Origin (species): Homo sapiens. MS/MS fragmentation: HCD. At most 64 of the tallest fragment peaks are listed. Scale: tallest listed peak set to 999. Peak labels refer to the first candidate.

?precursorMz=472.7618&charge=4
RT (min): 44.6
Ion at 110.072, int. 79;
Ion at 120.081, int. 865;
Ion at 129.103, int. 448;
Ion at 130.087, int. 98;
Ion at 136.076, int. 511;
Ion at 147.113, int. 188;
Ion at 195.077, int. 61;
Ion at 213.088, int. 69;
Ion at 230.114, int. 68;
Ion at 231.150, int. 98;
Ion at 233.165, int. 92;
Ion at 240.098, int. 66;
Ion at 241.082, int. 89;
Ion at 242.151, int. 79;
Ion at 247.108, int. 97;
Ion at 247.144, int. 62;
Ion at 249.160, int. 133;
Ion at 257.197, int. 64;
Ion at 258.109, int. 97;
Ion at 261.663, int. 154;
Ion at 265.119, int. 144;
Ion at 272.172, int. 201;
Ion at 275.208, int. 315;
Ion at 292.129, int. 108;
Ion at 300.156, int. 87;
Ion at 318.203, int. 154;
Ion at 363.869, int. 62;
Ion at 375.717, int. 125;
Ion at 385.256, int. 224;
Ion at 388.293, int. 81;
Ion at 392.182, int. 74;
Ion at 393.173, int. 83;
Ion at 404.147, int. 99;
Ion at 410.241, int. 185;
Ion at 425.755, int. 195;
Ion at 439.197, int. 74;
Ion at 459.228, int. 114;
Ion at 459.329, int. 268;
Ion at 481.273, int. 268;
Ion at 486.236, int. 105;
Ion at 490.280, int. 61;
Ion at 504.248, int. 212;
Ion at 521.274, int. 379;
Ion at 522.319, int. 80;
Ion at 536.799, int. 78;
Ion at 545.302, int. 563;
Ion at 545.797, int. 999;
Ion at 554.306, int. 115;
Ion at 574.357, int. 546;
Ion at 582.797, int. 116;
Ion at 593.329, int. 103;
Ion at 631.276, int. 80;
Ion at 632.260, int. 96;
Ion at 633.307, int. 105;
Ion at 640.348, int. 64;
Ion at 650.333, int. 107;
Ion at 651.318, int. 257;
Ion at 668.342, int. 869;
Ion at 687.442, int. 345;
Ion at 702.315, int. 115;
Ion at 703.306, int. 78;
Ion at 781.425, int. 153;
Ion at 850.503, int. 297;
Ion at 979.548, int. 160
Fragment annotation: 147.11 (y1 +K), 275.21 (y2 +K), 388.29 (y3 +I), 459.33 (y4 +A), 574.36 (y5 +D), 687.44 (y6 +L), 850.50 (y7 +Y), 425.76 (y7^2+), 979.55 (y8 +E), 490.28 (y8^2+), 554.31 (y9^2+ +Q), 521.27 (b4), 668.34 (b5 +F), 781.43 (b6 +L), 129.10 (y1-H2O), 130.09 (y1-NH3), 257.20 (y2-H2O), 481.27 (y8-H2O^2+), 545.30 (y9-H2O^2+), 545.80 (y9-NH3^2+), 504.25 (b4-NH3), 650.33 (b5-H2O), 651.32 (b5-NH3), 640.35 (a5), 230.11 (internal QE-CO), 240.10 (internal QE-H2O), 242.15 (internal LQ), 247.11 (internal TY-H2O), 258.11 (internal QE), 265.12 (internal TY), 292.13 (internal YQ), 300.16 (internal LDA), 392.18 (internal YLD), 439.20 (internal YQF), 120.08 (imm. F), 136.08 (imm. Y)
First choice: KTYQFLQEYLDAIKK (prob. 99%)
PTMs: none | Molecular formula: C89H138N20O25 | Calculated monoisotopic mass: 1887.0142 Da | Precursor error: +2.1 ppm | Backbone bonds with an ion: 11 of 14 | From protein: Serpin B4 (SERPINB4, P48594) | Location: 111-125